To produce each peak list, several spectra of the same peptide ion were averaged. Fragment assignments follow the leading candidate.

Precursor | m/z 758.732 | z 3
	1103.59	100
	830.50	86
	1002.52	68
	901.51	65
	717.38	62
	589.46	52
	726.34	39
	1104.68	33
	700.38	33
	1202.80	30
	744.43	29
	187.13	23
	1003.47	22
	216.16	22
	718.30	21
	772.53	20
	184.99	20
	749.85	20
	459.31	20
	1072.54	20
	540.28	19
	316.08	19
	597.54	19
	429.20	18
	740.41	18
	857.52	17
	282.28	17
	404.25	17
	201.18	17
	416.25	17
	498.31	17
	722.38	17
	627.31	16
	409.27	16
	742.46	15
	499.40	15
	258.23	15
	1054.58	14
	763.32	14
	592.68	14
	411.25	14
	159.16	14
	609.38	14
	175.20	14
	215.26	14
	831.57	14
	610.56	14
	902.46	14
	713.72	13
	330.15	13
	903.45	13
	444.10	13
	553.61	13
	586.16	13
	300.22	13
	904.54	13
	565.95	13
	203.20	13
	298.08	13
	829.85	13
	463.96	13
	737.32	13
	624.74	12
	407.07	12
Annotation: 404.25 (y3); 589.46 (y5); 717.38 (y6); 830.50 (y7); 901.51 (y8); 1002.52 (y9); 1103.59 (y10); 1202.80 (y11); 187.13 (b2); 300.22 (b3); 429.20 (b4); 744.43 (b7); 857.52 (b8); 1072.54 (b10); 282.28 (b3-18); 411.25 (b4-18); 540.28 (b5-18); 627.31 (b6-18); 726.34 (b7-18); 1054.58 (b10-18); 159.16 (a2); 700.38 (y6-17 or y13-18^2); 718.30 (y6 isotope); 831.57 (y7 isotope); 902.46 (y8 isotope); 1003.47 (y9 isotope); 1104.68 (y10 isotope)
Candidates:
  VSLEESVLSQVTTAIQNAQEK, 0.99
Molecular formula: C96H164N26O37
Calculated mass: 2273.1751 Da
Cleavages seen: 13 of 20
Protein's organism: Escherichia coli
Order not shown by the fragments: V1-S2, E5-V7, S9-Q10, N17-A18, Q19-K21

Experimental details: The sample under study is from Escherichia coli. Precursors were fragmented using HCD. Low-resolution MS/MS; allow 0.5 m/z on fragment masses.